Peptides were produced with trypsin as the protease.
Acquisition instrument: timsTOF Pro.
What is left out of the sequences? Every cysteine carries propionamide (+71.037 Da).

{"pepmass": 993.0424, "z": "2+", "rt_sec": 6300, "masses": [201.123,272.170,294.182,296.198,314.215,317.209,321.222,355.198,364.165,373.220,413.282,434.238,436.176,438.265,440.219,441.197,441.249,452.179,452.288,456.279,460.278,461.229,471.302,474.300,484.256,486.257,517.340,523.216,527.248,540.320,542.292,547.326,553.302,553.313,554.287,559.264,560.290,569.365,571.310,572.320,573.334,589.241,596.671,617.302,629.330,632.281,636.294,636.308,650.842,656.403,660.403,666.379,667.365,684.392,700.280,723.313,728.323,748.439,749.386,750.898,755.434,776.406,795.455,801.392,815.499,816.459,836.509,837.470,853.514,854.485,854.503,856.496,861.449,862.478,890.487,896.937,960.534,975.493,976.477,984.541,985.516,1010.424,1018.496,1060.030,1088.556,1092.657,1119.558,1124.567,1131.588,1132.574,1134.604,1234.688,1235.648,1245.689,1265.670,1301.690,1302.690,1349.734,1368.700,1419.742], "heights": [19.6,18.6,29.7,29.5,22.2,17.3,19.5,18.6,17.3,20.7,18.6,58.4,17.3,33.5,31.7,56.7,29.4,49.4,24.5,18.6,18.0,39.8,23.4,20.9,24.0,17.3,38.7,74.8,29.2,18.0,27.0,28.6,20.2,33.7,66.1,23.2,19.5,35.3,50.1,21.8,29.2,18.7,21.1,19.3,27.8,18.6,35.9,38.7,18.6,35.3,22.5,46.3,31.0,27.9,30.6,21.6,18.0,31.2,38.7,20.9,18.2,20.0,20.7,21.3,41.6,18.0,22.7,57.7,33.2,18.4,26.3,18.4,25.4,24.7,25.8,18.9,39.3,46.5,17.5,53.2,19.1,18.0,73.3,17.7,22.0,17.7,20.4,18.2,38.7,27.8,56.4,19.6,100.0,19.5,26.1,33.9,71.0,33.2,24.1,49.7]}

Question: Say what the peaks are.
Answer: y2 +FK = 294.182; y3 +F = 441.249; y4 +T = 542.292; y5 +S = 629.330; y6 +F = 776.406; y8 +NQ = 1018.496; y9 +I = 1131.588; y11 +GL = 1301.690; b5 = 571.310; b6 +L = 684.392; b8 +GL = 854.503; y13-18^2+ = 755.434; b4-18 = 440.219; b4-17 = 441.197; b5-18 = 553.302; b5-17 = 554.287; b6-18 = 666.379; b6-17 = 667.365; b8-17 = 837.470; prec-17^2+ = 984.541

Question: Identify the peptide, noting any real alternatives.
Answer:
1. QTLDLLGLINQFSTFFK - 99%

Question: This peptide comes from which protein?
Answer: G-protein coupled receptor 37-like 1 (GPR37L1, O60883), residues 392 to 408.

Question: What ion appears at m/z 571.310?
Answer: The identity of the m/z 571.310 peak is b5: the first 5 residues (QTLDL), charge 1+.

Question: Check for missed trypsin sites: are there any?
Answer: Missed sites: 0.